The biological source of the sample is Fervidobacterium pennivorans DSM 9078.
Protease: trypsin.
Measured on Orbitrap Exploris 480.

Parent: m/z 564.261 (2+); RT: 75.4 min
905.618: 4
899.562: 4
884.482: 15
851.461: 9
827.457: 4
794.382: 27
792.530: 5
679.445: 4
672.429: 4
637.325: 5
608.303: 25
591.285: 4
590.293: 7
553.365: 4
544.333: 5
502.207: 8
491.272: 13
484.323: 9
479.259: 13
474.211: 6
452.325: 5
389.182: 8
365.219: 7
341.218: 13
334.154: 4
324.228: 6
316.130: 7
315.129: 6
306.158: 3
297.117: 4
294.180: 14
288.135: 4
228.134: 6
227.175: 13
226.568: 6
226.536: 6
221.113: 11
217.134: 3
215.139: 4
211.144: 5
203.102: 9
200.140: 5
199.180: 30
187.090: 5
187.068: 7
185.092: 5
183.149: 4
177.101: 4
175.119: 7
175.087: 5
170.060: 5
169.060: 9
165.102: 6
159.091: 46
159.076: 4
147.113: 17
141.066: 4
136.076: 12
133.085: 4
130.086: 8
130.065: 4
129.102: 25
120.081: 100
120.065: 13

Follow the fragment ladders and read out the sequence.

For the precursor at m/z 564.261 in charge state 2+, the neutral mass is 1126.507 Da.

y series, read from the C-terminus, beginning at water plus a proton (19.018):
y1 147.113: +128.095 = K
y2 294.180: +147.067 = F
y3 365.219: +71.039 = A
y4 479.259: +114.040 = N
y5 608.303: +129.044 = E
y6 794.382: +186.079 = W
Between the last y ion and the whole peptide (MH+): 333.13 = a gap that may be F + W, or M(+15.99) + W (this step gives no order)

These singly charged ions give only part of the sequence: (333.13 Da)WENAFK.

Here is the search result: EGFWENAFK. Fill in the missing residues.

EGF accounts for the 333.13 gap (calc. 333.132).
Its calculated mass is 1126.508 Da, and the precursor gives 1126.507.

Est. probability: 0.99
Matched peaks: 147.113: y1 +K, 294.180: y2 +F, 365.219: y3 +A, 479.259: y4 +N, 608.303: y5 +E, 794.382: y6 +W, 187.068: b2 +EG, 129.102: y1-H2O, 130.086: y1-NH3, 590.293: y5-H2O, 389.182: y6-NH3++, 169.060: b2-H2O, 316.130: b3-H2O, 502.207: b4-H2O, 159.076: a2, 297.117: internal ENA-H2O, 306.158: internal FW-CO, 315.129: internal ENA, 334.154: internal FW, 120.081: imm(F), 159.091: imm(W)